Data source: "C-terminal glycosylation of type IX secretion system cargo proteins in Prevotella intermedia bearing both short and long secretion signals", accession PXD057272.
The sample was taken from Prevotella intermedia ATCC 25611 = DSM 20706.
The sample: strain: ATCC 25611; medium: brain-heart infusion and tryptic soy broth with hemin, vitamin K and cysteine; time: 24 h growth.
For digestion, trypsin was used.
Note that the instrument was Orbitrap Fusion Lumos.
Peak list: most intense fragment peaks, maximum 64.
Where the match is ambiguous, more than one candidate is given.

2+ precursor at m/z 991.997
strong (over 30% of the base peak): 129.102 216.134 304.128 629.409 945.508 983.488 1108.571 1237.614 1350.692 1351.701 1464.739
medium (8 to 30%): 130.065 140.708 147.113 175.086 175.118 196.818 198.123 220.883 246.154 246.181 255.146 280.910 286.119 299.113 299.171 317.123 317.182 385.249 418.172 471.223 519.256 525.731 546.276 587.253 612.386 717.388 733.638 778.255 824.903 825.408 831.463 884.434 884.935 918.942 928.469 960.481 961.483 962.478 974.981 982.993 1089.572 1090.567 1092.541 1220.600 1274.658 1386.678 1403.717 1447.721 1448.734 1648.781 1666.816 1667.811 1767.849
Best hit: SKTW(+15.99)NLEYNSDNRLVK (good)
Modified residues: oxidation on W4; Molecular formula: C86H135N25O29; Share of listed intensity explained: 75%; Cleavages seen: 11 of 15; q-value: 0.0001; Observed mass: 1981.979 Da; Residues the ladder does not order: S1-K2, S10-D11, N12-L14
Ions assigned:
| m/z | ion |
|---|---|
| 129.102 | y1-H2O |
| 147.113 | y1 |
| 198.123 | b2-H2O |
| 216.134 | b2 |
| 246.181 | y2 |
| 286.119 | TW(+15.99)-H2O internal |
| 299.171 | b3-H2O |
| 304.128 | TW(+15.99) internal |
| 317.123 | W(+15.99)N internal |
| 317.182 | b3 |
| 418.172 | TW(+15.99)N internal |
| 519.256 | b4 |
| 546.276 | y9-NH3++ |
| 612.386 | y5-NH3 |
| 629.409 | y5 |
| 824.903 | y13-H2O++ |
| 825.408 | y13-H2O++ iso1 |
| 831.463 | y7 |
| 884.434 | y14++ |
| 884.935 | y14++ iso1 |
| 918.942 | b15++ |
| 945.508 | y8 |
| 982.993 | precursor-H2O++ |
| 983.488 | precursor-NH3++ |
| 1090.567 | y9-H2O |
| 1108.571 | y9 |
| 1237.614 | y10 |
| 1350.692 | y11 |
| 1351.701 | y11 iso1 |
| 1447.721 | y12-NH3 |
| 1448.734 | y12-NH3 iso1 |
| 1464.739 | y12 |
| 1666.816 | y13 |
| 1667.811 | y13 iso1 |
| 1767.849 | y14 |